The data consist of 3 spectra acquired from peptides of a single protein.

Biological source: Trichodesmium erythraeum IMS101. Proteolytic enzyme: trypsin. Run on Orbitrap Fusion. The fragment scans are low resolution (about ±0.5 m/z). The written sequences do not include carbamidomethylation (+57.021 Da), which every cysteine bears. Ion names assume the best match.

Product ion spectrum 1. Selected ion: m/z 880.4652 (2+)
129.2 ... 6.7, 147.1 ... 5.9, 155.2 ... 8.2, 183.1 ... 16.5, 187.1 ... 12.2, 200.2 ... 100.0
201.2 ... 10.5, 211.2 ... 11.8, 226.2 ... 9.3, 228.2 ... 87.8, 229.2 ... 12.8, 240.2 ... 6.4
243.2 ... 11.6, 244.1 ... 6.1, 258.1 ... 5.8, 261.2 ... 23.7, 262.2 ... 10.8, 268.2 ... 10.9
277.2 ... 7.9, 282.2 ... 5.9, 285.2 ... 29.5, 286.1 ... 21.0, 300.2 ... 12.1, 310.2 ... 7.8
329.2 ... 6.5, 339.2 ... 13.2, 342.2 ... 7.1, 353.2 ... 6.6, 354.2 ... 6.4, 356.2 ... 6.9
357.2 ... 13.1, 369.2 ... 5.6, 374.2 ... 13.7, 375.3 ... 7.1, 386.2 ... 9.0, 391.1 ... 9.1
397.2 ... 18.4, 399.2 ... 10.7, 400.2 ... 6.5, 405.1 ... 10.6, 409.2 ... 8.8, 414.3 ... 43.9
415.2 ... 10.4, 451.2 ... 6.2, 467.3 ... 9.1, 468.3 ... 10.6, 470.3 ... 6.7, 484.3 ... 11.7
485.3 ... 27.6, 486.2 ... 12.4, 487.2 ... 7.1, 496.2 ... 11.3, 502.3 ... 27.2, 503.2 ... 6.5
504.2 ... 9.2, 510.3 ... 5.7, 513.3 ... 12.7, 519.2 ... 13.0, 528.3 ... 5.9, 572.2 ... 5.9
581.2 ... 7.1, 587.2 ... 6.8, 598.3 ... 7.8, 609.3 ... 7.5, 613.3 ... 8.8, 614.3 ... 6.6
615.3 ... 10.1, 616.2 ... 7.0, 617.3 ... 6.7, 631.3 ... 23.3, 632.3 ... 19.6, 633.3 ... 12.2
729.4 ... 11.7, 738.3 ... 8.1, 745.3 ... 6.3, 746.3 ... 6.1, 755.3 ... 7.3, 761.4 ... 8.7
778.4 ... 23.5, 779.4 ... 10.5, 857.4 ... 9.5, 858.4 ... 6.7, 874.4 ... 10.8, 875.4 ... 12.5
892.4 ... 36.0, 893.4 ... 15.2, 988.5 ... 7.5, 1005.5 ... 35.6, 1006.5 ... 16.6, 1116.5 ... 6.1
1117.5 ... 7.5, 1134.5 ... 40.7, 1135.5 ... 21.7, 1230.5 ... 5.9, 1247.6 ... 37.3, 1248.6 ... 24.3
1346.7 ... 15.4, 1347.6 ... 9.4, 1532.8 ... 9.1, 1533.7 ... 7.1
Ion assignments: y1 = 147.1, a2 = 200.2, b2-NH3 = 211.2, b2 = 228.2, y2-H2O = 243.2, y2 = 261.2, b3-NH3 = 268.2, b3 = 285.2, y3-H2O = 356.2, y3-NH3 = 357.2, y3 = 374.2, a4 = 386.2, b4-NH3 = 397.2, b4 = 414.3, b4 iso1 = 415.2, y4-H2O = 484.3, a5 or y4-NH3 = 485.3, b5-NH3 = 496.2, y4 = 502.3, b5 = 513.3, a6 = 598.3, b6-NH3 = 609.3, y5-H2O = 613.3, y5 = 631.3, b7-NH3 or y12++ = 738.3, b7 = 755.3, y6-NH3 = 761.4, y6 = 778.4, y6 iso1 = 779.4, y7-H2O = 874.4, y7-NH3 = 875.4, y7 = 892.4, y7 iso1 = 893.4, y8-NH3 = 988.5, y8 = 1005.5, y8 iso1 = 1006.5, y9-H2O = 1116.5, y9-NH3 = 1117.5, y9 = 1134.5, y9 iso1 = 1135.5, y10 = 1247.6, y10 iso1 = 1248.6, y11 = 1346.7, y11 iso1 = 1347.6, y13 = 1532.8, y13 iso1 = 1533.7
Candidates, best first:
1) NLGEVLELNFEQLNK (very strong, 99%)

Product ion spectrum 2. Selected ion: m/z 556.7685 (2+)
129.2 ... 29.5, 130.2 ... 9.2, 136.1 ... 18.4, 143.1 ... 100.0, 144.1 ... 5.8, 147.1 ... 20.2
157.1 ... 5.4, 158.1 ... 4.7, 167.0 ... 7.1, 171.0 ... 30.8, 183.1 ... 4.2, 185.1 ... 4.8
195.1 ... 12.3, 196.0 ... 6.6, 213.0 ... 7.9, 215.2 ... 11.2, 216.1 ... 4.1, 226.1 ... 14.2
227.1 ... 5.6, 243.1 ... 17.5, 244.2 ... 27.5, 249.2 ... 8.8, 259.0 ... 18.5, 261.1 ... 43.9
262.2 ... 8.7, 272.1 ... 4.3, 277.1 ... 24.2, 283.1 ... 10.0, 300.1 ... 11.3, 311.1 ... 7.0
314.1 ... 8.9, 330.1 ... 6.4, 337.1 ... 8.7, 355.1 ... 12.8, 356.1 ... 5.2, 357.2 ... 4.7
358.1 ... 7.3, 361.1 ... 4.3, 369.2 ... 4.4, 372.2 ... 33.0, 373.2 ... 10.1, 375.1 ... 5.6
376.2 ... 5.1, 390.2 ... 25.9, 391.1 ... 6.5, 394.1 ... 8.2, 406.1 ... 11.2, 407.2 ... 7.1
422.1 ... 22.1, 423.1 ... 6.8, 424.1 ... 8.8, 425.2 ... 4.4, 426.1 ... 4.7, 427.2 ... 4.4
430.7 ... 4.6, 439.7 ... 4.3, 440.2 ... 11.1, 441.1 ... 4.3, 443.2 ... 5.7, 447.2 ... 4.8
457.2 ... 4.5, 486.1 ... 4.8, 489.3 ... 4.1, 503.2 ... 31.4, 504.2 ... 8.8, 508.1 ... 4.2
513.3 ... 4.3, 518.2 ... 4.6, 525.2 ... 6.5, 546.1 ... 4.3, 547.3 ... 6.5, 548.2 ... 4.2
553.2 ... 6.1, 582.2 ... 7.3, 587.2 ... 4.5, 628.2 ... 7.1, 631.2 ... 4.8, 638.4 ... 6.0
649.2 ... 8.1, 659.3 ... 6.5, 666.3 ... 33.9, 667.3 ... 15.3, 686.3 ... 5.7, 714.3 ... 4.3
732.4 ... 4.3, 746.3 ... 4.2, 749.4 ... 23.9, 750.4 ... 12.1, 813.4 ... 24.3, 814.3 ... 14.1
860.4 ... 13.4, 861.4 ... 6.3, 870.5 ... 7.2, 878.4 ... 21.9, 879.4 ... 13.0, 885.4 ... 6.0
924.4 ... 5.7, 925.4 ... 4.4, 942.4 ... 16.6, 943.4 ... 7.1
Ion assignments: imm. Y = 136.1, a2 = 143.1, y1 = 147.1, b2 = 171.0, y2-H2O = 243.1, y2 = 261.1, a3 = 272.1, b3 = 300.1, y3-H2O = 372.2, y3 = 390.2, y3 iso1 = 391.1, b4 = 447.2, y4 = 503.2, y4 iso1 = 504.2, a5 = 582.2, y5-NH3 = 649.2, y5 = 666.3, y5 iso1 = 667.3, y6 = 813.4, y6 iso1 = 814.3, y7-H2O = 924.4, y7 = 942.4, y7 iso1 = 943.4
Candidates, best first:
1) GLEM(+15.99)YLENK (very strong, 99%)

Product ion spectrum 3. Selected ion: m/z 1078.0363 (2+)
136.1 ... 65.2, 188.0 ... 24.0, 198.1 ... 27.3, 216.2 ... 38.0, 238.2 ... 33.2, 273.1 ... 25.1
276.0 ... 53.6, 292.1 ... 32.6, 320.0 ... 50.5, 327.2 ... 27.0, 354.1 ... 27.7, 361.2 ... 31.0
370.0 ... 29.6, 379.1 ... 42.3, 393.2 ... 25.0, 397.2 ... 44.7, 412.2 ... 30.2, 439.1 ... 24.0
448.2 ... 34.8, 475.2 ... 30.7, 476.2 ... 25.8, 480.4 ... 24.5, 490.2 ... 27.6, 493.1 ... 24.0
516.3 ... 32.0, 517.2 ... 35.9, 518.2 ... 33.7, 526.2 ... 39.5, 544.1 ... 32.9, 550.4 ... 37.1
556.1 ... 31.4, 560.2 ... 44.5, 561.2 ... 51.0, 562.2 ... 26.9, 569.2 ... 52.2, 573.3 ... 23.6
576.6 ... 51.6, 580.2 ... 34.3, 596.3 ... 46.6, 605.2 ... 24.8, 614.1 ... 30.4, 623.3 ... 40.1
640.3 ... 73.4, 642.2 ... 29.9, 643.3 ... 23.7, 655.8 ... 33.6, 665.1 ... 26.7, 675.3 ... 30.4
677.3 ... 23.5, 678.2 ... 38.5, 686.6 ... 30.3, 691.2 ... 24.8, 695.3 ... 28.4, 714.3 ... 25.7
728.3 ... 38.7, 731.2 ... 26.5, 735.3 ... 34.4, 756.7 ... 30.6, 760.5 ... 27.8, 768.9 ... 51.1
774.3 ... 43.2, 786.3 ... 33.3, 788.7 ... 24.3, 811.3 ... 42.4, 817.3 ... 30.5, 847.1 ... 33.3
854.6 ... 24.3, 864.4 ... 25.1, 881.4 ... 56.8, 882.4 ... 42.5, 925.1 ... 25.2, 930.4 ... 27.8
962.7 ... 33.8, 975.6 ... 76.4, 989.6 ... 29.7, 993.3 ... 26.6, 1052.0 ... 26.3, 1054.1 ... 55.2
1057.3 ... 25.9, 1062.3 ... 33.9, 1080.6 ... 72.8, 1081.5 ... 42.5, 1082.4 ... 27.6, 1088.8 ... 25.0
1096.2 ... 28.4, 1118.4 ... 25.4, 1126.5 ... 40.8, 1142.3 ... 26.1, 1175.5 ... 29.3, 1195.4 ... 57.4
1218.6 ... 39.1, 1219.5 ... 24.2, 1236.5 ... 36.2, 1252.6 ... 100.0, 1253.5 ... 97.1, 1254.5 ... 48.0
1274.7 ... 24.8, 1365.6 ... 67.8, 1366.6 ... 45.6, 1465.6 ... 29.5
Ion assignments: imm. Y = 136.1, a2 = 188.0, b2-H2O = 198.1, b2 = 216.2, y2 = 276.0, b3 = 379.1, y3 = 439.1, b4-NH3 = 490.2, y4 = 526.2, b5-H2O = 560.2, b5-NH3 = 561.2, y5 = 640.3, b6 = 691.2, y8-NH3 = 864.4, y8 = 881.4, y10 = 1081.5, y10 iso1 = 1082.4, y11 = 1195.4, y12 = 1252.6, y12 iso1 = 1253.5, b12 = 1274.7, y13 = 1365.6, y13 iso1 = 1366.6
Candidates, best first:
1) NTYQALVIGNAEAGINSYEK (very strong, 99%)

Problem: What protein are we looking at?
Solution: Phosphonate ABC transporter, periplasmic phosphonate-binding protein (Tery_0366, Q119I9).

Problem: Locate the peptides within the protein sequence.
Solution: GLEMYLENK (60-68), NTYQALVIGNAEAGINSYEK (124-143), NLGEVLELNFEQLNK (284-298).

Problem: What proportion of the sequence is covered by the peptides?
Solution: Coverage = 44/298 residues = 15%.